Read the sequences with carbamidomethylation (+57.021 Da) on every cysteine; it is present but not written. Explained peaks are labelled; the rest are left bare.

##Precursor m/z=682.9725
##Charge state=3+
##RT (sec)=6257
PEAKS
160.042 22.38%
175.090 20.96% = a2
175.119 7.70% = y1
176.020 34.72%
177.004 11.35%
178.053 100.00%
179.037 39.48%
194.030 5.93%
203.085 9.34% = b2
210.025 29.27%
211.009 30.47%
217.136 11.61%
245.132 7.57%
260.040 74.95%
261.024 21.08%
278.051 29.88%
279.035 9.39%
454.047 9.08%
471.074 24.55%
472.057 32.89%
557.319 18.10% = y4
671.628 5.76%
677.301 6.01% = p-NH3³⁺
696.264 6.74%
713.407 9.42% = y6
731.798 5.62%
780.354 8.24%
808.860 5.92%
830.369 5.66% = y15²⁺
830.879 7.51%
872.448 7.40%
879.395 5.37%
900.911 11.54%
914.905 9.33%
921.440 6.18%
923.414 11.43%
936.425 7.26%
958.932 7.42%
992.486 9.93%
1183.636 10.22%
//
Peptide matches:
* MAGQTGASAETYQGVPVWR with a calcium ion in place of two protons (+37.947 Da) (unlocalised)	0.40
Observed mass: 2045.896 Da

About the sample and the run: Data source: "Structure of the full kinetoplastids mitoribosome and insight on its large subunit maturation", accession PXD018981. The study covers Leishmania tarentolae and Trypanosoma cruzi cruzi. Cleaved with trypsin. Instrument | Q Exactive.